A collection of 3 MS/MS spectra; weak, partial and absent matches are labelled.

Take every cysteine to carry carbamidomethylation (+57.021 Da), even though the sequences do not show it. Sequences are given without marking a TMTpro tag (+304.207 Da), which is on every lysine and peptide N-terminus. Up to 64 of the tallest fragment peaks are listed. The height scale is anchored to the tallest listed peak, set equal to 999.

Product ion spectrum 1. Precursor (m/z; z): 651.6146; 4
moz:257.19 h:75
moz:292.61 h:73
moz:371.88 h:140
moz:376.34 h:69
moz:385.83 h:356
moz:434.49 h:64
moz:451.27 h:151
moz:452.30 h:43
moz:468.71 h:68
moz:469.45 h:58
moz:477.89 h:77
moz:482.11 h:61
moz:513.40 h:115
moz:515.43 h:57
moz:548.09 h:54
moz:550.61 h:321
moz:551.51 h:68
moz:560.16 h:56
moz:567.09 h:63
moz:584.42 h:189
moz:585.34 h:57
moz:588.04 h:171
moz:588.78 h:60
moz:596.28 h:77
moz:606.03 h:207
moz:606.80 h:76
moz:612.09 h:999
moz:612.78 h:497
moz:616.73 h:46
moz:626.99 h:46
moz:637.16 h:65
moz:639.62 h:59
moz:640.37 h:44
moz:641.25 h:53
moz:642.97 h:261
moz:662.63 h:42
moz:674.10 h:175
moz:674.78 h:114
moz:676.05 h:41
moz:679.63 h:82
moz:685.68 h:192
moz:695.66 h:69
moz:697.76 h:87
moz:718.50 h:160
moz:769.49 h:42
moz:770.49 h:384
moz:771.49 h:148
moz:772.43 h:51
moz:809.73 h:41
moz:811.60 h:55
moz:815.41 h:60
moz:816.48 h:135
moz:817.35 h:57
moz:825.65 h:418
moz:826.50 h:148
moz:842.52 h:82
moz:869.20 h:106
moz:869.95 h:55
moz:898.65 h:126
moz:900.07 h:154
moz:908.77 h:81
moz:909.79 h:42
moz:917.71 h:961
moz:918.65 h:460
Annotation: [(612.09, "y10(3+)"), (917.71, "y10(2+)"), (825.65, "y8(2+)"), (770.49, "b4"), (385.83, "b4(2+)"), (550.61, "y2"), (685.68, "b12(3+)"), (584.42, "b3"), (674.10, "y11(3+)"), (718.50, "b13(3+)"), (451.27, "y1"), (771.49, "b4 13C"), (816.48, "y8-18(2+)"), (513.40, "b2"), (869.20, "y9(2+)"), (697.76, "y12(3+)"), (679.63, "y3"), (842.52, "y4"), (908.77, "y10-18(2+)"), (257.19, "b2(2+)"), (376.34, "b1"), (551.51, "y2 13C"), (585.34, "b3 13C"), (452.30, "y1 13C")]
Proposed sequence: AHAWPSPYKDYEVK
Confidence: secure

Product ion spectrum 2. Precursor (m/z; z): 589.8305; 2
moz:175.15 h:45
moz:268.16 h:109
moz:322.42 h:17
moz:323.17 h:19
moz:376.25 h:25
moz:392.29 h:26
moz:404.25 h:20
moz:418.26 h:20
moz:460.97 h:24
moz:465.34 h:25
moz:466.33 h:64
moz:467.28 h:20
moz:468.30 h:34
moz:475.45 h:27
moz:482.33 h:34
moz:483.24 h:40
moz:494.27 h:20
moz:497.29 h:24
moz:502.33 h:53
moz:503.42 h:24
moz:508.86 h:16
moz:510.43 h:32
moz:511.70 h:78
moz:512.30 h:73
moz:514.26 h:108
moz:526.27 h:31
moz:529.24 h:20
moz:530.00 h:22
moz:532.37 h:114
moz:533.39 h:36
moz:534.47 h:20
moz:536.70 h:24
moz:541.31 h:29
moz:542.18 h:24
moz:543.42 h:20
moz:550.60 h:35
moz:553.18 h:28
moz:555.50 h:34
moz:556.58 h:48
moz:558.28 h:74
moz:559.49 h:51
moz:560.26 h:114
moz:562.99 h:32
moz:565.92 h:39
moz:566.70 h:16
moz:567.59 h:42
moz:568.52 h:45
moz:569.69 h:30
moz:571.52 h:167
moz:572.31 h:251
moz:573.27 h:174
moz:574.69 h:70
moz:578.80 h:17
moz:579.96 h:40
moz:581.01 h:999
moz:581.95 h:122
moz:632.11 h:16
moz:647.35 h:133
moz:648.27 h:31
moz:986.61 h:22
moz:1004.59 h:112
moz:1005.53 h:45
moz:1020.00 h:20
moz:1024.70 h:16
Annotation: [(581.01, "p-18(2+)"), (647.35, "y5 or b3"), (532.37, "b2 or y4"), (1004.59, "b6"), (514.26, "y4-18 or b2-18"), (175.15, "y1"), (1005.53, "b6 13C"), (376.25, "a1"), (986.61, "b6-18"), (404.25, "b1")]
Proposed sequence: VQDSNRR
Confidence: outside chance

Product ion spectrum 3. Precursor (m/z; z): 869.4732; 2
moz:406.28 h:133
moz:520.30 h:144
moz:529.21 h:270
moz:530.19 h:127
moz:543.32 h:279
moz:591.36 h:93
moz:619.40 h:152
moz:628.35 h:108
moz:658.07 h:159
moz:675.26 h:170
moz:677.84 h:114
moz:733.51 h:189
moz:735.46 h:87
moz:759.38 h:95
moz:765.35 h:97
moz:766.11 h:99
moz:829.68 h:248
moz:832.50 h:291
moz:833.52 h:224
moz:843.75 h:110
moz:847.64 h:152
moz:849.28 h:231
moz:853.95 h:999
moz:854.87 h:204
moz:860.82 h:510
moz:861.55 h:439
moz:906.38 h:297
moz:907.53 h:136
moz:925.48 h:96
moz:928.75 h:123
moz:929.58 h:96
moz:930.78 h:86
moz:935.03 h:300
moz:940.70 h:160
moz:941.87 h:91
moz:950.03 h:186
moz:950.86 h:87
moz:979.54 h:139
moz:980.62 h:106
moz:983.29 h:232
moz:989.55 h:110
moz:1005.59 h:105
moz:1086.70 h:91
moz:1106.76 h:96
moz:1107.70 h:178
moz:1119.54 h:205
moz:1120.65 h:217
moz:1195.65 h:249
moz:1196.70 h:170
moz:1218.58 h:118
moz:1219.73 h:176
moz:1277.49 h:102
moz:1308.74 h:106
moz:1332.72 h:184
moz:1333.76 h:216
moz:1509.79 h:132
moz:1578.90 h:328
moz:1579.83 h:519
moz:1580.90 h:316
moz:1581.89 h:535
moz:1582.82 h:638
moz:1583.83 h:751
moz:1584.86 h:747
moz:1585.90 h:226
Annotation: [(860.82, "p-18(2+)"), (906.38, "y8"), (832.50, "b5"), (543.32, "y5"), (1195.65, "b8"), (1119.54, "y10"), (733.51, "b4"), (1332.72, "y12"), (1196.70, "b8 13C"), (619.40, "b3"), (520.30, "b2"), (979.54, "b6"), (907.53, "y8 13C"), (406.28, "b1"), (1218.58, "y11"), (980.62, "b6 13C"), (1308.74, "b9"), (1005.59, "y9"), (759.38, "y7"), (591.36, "a3")]
Proposed sequence: TNVNVFSELSAPR
Confidence: secure

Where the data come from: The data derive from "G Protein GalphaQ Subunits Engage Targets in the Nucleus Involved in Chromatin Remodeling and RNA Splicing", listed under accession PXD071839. Sample origin: Homo sapiens. Biotin labeling (500 µM, 1 h), streptavidin pulldown, on-bead trypsin digestion, TMT10plex labeling, high-pH reversed-phase fractionation into 8 fractions; nano-LC C18 on Orbitrap Fusion with multinotch SPS-MS3; Proteome Discoverer 2.4. Recorded for this sample: strain: HEK293A; material: cells; extract: streptavidin pulldown of biotinylated proteins; multiplexed conditions: Galphaq(Q209L)-TurboID, Galphaq(wild type)-TurboID, TurboID-CaaX control. Digestion: trypsin. Fragment spectra were generated by CID and measured on Orbitrap Fusion. MS2 resolution: low (0.5 m/z tolerance).